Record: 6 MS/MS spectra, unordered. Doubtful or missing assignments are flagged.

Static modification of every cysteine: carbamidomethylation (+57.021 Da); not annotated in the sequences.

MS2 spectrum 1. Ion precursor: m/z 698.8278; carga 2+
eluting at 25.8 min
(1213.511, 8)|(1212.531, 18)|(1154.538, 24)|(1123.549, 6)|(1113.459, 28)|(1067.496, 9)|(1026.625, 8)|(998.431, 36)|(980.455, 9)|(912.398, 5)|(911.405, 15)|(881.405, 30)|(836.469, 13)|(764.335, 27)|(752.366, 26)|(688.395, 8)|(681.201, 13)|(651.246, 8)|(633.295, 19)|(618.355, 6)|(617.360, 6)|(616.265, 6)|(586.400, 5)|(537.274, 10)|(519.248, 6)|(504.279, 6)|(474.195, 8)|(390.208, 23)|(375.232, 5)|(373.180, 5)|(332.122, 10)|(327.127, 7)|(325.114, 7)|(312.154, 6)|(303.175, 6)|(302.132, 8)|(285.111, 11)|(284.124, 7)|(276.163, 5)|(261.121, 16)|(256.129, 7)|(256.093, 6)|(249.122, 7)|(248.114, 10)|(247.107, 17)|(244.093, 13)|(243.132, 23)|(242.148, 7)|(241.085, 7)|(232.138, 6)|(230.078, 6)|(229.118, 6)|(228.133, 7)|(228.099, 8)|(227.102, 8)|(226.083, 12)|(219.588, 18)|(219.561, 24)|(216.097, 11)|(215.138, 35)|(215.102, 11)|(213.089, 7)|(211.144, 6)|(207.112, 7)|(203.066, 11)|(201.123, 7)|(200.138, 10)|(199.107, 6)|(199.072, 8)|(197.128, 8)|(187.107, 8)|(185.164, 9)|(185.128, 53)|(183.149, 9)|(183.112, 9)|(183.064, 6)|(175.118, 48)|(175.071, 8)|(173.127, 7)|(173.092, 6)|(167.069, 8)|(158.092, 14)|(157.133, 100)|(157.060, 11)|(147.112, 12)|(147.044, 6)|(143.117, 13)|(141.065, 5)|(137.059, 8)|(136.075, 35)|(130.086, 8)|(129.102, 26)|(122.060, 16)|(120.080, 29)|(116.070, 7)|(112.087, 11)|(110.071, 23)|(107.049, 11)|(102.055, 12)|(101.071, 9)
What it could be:
- ICLFDDESRNK, about even
Peak identities: [(147.112, "y1"), (504.279, "y4"), (1123.549, "y9"), (764.335, "b6"), (129.102, "y1-H2O"), (130.086, "y1-NH3"), (102.055, "immonium E"), (112.087, "immonium R-NH3"), (120.080, "immonium F")]

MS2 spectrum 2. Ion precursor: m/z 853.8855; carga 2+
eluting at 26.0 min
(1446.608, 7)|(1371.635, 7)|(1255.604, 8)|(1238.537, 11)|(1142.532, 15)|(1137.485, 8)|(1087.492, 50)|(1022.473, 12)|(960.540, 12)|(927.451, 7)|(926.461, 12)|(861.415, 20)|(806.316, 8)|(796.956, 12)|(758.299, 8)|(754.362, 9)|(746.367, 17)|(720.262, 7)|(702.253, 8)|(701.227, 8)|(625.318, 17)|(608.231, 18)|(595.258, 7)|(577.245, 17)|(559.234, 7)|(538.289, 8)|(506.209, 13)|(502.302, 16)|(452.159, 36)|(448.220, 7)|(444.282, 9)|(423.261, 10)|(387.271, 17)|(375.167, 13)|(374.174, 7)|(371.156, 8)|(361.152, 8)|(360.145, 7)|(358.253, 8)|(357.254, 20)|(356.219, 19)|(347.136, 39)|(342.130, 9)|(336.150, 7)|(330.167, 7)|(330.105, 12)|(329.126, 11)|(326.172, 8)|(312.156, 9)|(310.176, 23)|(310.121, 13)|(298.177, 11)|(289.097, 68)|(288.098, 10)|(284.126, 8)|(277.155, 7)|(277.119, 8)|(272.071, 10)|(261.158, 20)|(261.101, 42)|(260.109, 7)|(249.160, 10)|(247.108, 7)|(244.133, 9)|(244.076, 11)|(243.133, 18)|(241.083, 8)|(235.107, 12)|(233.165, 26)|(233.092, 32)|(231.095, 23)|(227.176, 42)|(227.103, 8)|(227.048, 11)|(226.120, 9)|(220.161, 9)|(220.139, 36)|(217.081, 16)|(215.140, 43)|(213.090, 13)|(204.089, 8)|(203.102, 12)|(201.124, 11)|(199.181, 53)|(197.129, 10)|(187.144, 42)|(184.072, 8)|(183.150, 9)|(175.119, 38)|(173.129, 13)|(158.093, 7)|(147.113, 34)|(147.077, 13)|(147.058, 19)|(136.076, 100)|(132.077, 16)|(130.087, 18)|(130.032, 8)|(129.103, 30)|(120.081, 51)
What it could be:
- LFTEEPEDEDDIVR, highly likely
Modifications: none
Formula: C73H111N17O30
Bonds covered: 6 of 13
Protein's organism: Saccharomyces cerevisiae
Order not fixed by the main ion series: L1-F2, T3-E5, P6-D8, E9-D10, I12-V13
Peak identities: [(175.119, "y1"), (387.271, "y3"), (502.302, "y4"), (746.367, "y6"), (1087.492, "y9"), (1446.608, "y12"), (261.158, "b2"), (158.093, "y1-NH3"), (233.165, "a2"), (120.081, "immonium F")]

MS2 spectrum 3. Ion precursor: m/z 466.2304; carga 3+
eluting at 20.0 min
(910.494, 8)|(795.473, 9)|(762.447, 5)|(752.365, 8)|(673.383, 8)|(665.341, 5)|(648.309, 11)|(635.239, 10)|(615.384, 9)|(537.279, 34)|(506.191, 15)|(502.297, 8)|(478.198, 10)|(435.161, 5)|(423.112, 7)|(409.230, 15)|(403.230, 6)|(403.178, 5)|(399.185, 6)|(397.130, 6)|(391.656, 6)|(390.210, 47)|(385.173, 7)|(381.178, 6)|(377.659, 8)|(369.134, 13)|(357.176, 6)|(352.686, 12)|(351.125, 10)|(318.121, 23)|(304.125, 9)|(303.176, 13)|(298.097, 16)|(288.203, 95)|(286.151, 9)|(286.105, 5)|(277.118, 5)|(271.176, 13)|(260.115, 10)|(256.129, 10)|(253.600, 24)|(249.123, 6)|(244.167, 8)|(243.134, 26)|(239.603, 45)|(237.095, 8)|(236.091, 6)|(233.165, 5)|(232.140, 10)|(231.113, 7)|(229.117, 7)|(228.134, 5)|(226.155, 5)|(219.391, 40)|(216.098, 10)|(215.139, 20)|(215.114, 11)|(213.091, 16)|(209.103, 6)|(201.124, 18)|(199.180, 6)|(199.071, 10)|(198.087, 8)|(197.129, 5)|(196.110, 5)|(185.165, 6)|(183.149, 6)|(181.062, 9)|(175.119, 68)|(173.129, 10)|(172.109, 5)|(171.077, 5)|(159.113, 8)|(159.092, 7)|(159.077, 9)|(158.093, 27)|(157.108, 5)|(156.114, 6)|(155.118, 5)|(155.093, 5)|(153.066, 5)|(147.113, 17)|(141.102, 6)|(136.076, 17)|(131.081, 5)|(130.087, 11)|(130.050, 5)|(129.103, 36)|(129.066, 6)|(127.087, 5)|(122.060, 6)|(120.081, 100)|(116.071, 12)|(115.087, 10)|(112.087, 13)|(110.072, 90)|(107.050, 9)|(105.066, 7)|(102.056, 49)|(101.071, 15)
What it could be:
- HCAHEFIVDLR, almost certain
Modifications: only the fixed ones
Formula: C61H93N19O17S
Bonds covered: 9 of 10
Protein's organism: Saccharomyces cerevisiae
Order not fixed by the main ion series: H1-C2
Peak identities: [(175.119, "y1"), (288.203, "y2"), (403.230, "y3"), (502.297, "y4"), (615.384, "y5"), (762.447, "y6"), (298.097, "b2"), (369.134, "b3"), (506.191, "b4"), (253.600, "b4++"), (635.239, "b5"), (318.121, "b5++"), (391.656, "b6++"), (157.108, "y1-H2O"), (158.093, "y1-NH3"), (271.176, "y2-NH3"), (351.125, "b3-H2O"), (478.198, "a4"), (102.056, "immonium E"), (110.072, "immonium H"), (112.087, "immonium R-NH3"), (120.081, "immonium F")]

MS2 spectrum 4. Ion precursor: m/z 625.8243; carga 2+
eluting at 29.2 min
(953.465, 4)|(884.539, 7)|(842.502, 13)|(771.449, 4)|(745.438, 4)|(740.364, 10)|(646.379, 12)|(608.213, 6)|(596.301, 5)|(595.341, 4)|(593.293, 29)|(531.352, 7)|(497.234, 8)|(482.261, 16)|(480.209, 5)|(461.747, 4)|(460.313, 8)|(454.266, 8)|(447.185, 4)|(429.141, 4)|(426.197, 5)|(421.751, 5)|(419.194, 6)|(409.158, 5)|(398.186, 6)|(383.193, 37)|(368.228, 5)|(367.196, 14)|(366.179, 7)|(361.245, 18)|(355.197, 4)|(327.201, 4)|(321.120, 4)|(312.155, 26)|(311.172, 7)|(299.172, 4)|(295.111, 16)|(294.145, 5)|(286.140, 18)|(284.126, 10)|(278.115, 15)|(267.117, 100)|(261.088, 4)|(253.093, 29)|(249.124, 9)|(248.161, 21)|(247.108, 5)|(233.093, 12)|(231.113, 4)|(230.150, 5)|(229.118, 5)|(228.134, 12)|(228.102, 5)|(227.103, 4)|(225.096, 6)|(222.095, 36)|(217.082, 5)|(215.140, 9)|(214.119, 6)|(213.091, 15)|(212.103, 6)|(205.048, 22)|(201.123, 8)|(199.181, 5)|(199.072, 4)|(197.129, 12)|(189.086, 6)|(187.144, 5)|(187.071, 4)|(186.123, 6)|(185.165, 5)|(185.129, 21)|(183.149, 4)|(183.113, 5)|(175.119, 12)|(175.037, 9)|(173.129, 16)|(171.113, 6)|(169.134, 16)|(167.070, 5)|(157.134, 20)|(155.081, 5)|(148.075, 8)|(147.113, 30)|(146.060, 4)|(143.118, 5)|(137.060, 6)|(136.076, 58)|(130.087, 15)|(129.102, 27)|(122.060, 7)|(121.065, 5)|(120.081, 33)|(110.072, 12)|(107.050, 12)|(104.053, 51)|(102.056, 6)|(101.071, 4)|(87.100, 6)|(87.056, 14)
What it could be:
- MYNPVDAVLTK, almost certain
Modifications: none
Formula: C56H91N13O17S
Bonds covered: 9 of 10
Protein's organism: Saccharomyces cerevisiae
Order not fixed by the main ion series: M1-Y2
Peak identities: [(147.113, "y1"), (248.161, "y2"), (361.245, "y3"), (460.313, "y4"), (531.352, "y5"), (646.379, "y6"), (745.438, "y7"), (842.502, "y8"), (421.751, "y8++"), (295.111, "b2"), (409.158, "b3"), (129.102, "y1-H2O"), (130.087, "y1-NH3"), (230.150, "y2-H2O"), (267.117, "a2"), (286.140, "int(VDA)"), (311.172, "int(NPV)"), (312.155, "int(PVD)"), (383.193, "int(PVDA)"), (426.197, "int(NPVD)"), (482.261, "int(PVDAV)"), (595.341, "int(PVDAVL)"), (87.056, "immonium N"), (104.053, "immonium M"), (136.076, "immonium Y")]

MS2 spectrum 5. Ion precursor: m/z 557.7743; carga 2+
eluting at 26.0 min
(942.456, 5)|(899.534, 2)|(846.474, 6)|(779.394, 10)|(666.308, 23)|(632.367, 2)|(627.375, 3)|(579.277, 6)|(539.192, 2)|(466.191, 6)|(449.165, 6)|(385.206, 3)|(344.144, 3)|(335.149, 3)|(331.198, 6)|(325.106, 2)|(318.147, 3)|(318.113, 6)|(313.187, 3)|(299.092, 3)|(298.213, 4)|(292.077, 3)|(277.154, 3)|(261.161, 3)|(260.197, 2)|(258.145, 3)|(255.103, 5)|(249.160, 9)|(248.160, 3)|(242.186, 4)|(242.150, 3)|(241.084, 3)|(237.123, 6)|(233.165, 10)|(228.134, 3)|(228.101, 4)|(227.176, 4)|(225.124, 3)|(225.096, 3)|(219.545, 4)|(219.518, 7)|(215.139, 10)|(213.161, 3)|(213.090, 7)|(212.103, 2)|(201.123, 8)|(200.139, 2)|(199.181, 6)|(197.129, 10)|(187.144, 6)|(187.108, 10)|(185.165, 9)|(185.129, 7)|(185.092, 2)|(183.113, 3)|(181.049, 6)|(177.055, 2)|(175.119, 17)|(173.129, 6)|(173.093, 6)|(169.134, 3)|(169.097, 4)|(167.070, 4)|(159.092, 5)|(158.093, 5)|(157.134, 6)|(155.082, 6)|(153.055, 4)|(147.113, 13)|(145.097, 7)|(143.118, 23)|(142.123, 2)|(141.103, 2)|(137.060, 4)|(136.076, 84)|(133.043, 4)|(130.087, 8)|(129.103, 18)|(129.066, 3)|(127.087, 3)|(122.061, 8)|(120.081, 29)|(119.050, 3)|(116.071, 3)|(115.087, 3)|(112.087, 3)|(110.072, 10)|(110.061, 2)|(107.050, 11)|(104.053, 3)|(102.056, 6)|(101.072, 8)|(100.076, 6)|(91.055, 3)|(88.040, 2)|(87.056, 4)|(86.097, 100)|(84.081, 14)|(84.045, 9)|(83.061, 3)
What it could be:
- ATYLSIMCR, almost certain
Modifications: only the fixed ones
Formula: C47H79N13O14S2
Bonds covered: 7 of 8
Protein's organism: Saccharomyces cerevisiae
Order not fixed by the main ion series: A1-T2
Peak identities: [(175.119, "y1"), (335.149, "y2"), (466.191, "y3"), (579.277, "y4"), (666.308, "y5"), (779.394, "y6"), (942.456, "y7"), (173.093, "b2"), (158.093, "y1-NH3"), (449.165, "y3-NH3"), (155.082, "b2-H2O"), (318.147, "b3-H2O"), (145.097, "a2"), (86.097, "immonium L/I"), (104.053, "immonium M"), (112.087, "immonium R-NH3"), (133.043, "immonium C(cam)"), (136.076, "immonium Y")]

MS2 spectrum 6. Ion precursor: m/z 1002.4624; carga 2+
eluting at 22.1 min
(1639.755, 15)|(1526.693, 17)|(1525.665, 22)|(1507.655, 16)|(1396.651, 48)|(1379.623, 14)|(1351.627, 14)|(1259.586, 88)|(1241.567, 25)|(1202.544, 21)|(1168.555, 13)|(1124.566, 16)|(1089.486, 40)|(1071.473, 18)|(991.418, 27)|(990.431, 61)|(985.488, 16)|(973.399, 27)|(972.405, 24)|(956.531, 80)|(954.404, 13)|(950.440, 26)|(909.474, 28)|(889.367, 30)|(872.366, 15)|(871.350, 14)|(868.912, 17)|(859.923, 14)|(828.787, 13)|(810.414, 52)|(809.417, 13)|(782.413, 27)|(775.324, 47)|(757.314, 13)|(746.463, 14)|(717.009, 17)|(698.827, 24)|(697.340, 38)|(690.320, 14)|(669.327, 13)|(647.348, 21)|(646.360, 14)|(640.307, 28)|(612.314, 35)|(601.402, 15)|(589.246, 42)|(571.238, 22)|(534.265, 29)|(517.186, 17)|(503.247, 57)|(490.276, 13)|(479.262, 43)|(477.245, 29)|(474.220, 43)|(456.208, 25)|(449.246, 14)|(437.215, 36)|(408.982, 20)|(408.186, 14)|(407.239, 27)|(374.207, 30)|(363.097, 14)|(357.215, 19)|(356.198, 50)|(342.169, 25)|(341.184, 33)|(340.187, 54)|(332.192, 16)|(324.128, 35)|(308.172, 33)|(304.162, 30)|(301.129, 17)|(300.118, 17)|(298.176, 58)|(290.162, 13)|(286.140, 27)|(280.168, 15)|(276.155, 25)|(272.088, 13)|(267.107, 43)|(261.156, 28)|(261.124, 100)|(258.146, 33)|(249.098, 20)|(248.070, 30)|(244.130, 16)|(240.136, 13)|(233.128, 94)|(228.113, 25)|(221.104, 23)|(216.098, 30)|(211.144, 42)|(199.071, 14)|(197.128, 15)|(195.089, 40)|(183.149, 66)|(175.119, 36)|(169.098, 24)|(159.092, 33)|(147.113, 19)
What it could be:
- SCDTASTLNSSASSGVFANK, highly likely
Modifications: only the fixed ones
Formula: C80H130N24O34S
Bonds covered: 8 of 19
Protein's organism: Saccharomyces cerevisiae
Order not fixed by the main ion series: S1-C2, T4-L8, N9-A12, S13-V16
Peak identities: [(147.113, "y1"), (261.156, "y2"), (332.192, "y3"), (479.262, "y4"), (809.417, "y8"), (1168.555, "y12"), (248.070, "b2"), (363.097, "b3"), (244.130, "y2-NH3")]

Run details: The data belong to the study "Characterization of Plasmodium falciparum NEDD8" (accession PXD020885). Sample: Saccharomyces cerevisiae. Recorded for this sample: strain: BY4741; material: anti-HA immunoprecipitate of cell lysate; genotype: rub1 deletion expressing HA-tagged P. falciparum NEDD8; treatment: anti-HA immunoprecipitation; medium: YPD; extract: in-gel tryptic digest. Protease for the digest: trypsin. Fragment spectra were generated by HCD and measured on Q Exactive HF.